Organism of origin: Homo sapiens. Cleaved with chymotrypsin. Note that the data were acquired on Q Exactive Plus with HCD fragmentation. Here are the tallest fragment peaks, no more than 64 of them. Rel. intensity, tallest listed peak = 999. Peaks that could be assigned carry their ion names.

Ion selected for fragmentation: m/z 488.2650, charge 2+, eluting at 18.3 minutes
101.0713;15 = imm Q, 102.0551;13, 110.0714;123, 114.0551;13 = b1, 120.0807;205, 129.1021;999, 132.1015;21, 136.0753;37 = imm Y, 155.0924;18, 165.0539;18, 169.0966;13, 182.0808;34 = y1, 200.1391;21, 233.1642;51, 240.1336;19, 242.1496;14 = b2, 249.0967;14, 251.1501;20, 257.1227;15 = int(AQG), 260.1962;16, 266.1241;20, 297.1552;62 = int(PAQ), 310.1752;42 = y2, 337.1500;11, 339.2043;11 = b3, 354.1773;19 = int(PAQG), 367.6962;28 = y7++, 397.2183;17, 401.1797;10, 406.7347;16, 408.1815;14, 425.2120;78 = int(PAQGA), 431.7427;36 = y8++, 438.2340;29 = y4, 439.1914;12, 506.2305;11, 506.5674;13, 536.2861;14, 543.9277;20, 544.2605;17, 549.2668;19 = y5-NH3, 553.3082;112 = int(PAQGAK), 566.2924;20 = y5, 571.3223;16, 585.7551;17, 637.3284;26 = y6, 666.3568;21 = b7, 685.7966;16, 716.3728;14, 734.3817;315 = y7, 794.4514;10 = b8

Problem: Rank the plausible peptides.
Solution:
1. [Acetyl]-AKPAQGAKY [very strong, 99%]

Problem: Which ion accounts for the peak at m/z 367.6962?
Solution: The identity of the m/z 367.6962 peak is y7++: the last 7 residues (PAQGAKY), charge 2+.

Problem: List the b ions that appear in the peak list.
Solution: b1, b2, b3, b7 and b8.

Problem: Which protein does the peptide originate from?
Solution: Annexin A6 (ANXA6, P08133), residues 2 to 10.

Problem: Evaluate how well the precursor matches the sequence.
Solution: That is an error of -3.2 ppm, since the calculated m/z is 488.2665.